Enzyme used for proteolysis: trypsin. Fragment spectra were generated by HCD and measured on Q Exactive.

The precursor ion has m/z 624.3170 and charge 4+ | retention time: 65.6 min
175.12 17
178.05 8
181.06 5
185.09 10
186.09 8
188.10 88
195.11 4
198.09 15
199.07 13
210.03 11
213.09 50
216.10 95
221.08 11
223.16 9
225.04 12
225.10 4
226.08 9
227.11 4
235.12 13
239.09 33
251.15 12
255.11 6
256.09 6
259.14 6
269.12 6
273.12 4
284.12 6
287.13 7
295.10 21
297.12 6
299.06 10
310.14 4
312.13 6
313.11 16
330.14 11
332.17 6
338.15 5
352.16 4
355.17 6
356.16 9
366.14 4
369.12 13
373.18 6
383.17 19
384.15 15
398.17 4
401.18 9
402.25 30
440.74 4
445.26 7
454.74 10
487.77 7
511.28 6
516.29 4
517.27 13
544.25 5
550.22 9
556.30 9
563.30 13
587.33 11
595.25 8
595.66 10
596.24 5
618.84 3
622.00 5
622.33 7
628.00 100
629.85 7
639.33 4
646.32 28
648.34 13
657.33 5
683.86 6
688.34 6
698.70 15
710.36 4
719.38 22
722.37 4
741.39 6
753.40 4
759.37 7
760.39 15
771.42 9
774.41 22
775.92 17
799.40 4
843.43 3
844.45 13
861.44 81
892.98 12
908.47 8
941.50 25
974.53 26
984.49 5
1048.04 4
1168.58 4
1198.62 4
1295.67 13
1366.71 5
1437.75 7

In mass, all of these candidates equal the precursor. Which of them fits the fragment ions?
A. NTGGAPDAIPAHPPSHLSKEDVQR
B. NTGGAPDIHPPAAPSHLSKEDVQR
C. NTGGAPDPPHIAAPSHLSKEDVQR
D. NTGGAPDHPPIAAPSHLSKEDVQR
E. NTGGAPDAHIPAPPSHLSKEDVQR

Which one? C, NTGGAPDPPHIAAPSHLSKEDVQR. For the b and y ions, the match counts are 23 for A, 27 for B, 32 for C, 28 for D and 23 for E.

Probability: 99%
Annotated peaks:
- 628.00: y17(3+)
- 216.10: b2
- 188.10: a2
- 861.44: y7
- 213.09: internal-PD
- 402.25: y3
- 646.32: y5
- 974.53: y8
- 941.50: y17(2+)
- 774.41: y6
- 719.38: y13(2+)
- 383.17: b5-18
- 775.92: y14(2+)
- 175.12: y1
- 313.11: b4-17
- 698.70: y19(3+)
- 198.09: b2-18
- 760.39: y22(3+)
- 384.15: b5-17
- 235.12: internal-PH
- 648.34: y11(2+)
- 1295.67: y11
- 563.30: y15(3+)
- 844.45: y15(2+)
- 199.07: b2-17
- 517.27: y4
- 892.98: y16(2+)
- 251.15: internal-HI
- 587.33: internal-PPHIAA
- 330.14: b4
- 185.09: internal-PS
- 595.66: y16(3+)
- 401.18: b5
- 223.16: internal-HI-28
- 556.30: y9(2+)
- 595.25: b7-18
- 186.09: internal-GGA
- 287.13: internal-TGGA
- 445.26: internal-PPHI
- 1437.75: y13
- 487.77: y8(2+)
- 255.11: b3-18
- 741.39: y21(3+)
- 332.17: internal-PPH
- 683.86: y12(2+)
- 312.13: b4-18
- 284.12: internal-APD
- 259.14: y4(2+)
- 373.18: a5
- 256.09: b3-17
- 1366.71: y12
- 544.25: internal-PDPPH
- 657.33: internal-PDPPHI
- 516.29: internal-PPHIA
- 639.33: y11-18(2+)
- 195.11: internal-PP
- 273.12: b3
- 310.14: internal-PDP
- 722.37: y20(3+)
- 1198.62: y10
- 225.10: internal-SH
- 843.43: y7-18